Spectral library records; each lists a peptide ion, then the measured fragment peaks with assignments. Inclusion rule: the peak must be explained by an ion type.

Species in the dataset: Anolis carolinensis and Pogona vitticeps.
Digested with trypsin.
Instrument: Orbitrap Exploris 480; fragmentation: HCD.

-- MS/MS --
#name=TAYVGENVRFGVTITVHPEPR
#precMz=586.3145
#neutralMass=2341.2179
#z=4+
peak_mz      Intensity    Annotation
110.072      42.4         imm(H)
120.082      3.9          imm(F)
136.076      100.0        imm(Y)
145.098      77.1         a2
173.093      39.1         b2
175.120      4.3          y1
235.145      43.1         internal YV-CO
255.145      4.4          y2-NH3
263.141      9.1          internal YV
272.173      46.8         y2
318.167      14.4         y5²⁺
336.156      14.4         b3
418.226      7.1          y7²⁺
474.766      3.5          y8²⁺
498.270      66.1         y4
635.329      35.1         y5
636.677      43.8         y17³⁺
669.701      29.6         y18³⁺
724.052      17.2         y19³⁺
734.404      15.1         y6
835.441      19.0         y7
948.537      4.9          y8
954.515      44.7         y17²⁺
1004.056     10.6         y18²⁺
P(correct): 99%

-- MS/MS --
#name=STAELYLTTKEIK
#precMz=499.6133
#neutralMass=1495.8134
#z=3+
peak_mz      Intensity    Annotation
129.103      50.1         y1-H2O
130.087      18.7         y1-NH3
136.076      63.9         imm(Y)
145.098      18.2         internal TA-CO
147.113      32.0         y1
155.082      12.0         internal TA-H2O
161.093      80.5         a2
171.077      45.7         b2-H2O
173.093      46.9         internal TA
189.088      58.8         b2
197.129      6.9          internal LT-H2O
201.088      72.3         internal AE
215.139      30.1         internal LT
230.151      8.6          internal TK
242.115      26.6         b3-H2O
243.135      20.6         internal EL
249.160      37.3         internal LY-CO
260.197      35.2         y2
277.155      23.3         internal LY
314.172      48.1         internal AEL
371.156      7.5          b4-H2O
371.228      12.2         y3-H2O
416.760      8.5          y7²⁺
460.241      14.0         internal TTKE
489.289      8.2          y8-H2O²⁺
517.340      8.4          y4
554.835      25.9         y9²⁺
610.359      12.7         y10-H2O²⁺
618.381      37.2         y5
619.363      22.3         y10²⁺
654.871      23.5         y11²⁺
719.431      100.0        y6
832.516      70.0         y7
995.585      59.9         y8
1108.660     23.4         y9
P(correct): 99%

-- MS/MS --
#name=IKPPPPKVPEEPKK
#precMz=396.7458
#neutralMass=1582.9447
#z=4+
peak_mz      Intensity    Annotation
129.103      100.0        y1-H2O
130.087      3.5          y1-NH3
147.114      5.9          y1
186.635      3.1          y3²⁺
242.188      2.8          b2
323.210      5.6          internal KPP
325.224      3.1          internal PKV
355.199      2.1          y6-H2O²⁺
364.204      16.8         y6²⁺
372.263      9.2          y3
383.563      2.6          y10³⁺
413.744      1.4          y7²⁺
415.916      6.5          y11³⁺
420.264      4.0          internal KPPP
448.266      12.1         y12³⁺
483.293      2.9          y4-H2O
517.318      5.4          internal PPPPK
519.330      2.4          internal PPPKV
526.315      3.4          y9²⁺
565.828      1.4          y10-H2O²⁺
574.839      13.0         y10²⁺
581.296      4.0          internal PEEPK
623.363      7.9          y11²⁺
630.350      3.3          y5
709.394      1.4          y6-H2O
727.401      23.4         y6
826.474      2.6          y7
1051.608     1.4          y9
P(correct): 99%